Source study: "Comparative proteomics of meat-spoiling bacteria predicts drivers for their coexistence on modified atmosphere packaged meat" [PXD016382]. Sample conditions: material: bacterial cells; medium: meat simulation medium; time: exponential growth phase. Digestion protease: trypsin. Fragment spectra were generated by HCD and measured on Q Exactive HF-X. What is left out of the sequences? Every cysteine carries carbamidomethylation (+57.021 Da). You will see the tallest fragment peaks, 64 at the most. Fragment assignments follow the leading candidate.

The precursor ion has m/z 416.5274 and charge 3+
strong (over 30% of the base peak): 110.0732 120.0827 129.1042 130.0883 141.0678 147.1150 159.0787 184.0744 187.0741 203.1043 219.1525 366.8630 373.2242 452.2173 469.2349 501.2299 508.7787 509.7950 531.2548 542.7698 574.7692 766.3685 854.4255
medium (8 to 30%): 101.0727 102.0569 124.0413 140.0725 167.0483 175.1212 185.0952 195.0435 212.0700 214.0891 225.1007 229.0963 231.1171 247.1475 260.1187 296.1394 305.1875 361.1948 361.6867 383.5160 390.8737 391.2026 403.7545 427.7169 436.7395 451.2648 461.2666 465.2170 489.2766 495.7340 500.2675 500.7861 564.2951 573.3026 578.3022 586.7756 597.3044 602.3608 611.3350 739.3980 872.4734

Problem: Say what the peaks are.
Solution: 102.0569 immonium E, 110.0732 immonium H, 129.1042 y1-H2O, 130.0883 y1-NH3, 147.1150 y1, 159.0787 a2, 187.0741 b2, 296.1394 internal ASH, 305.1875 y3, 452.2173 y8 2+, 465.2170 y4, 495.7340 y9 2+, 531.2548 y10 2+, 578.3022 y5, 586.7756 y11-H2O 2+, 766.3685 y7

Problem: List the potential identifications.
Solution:
#1 GEASHGMICSAK	high, 99%

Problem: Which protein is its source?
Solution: DUF4479 domain-containing protein (MX635_07420, A0AAW8R970, Carnobacterium divergens), residues 163 to 174 (not unique: other genes encoding it, 1).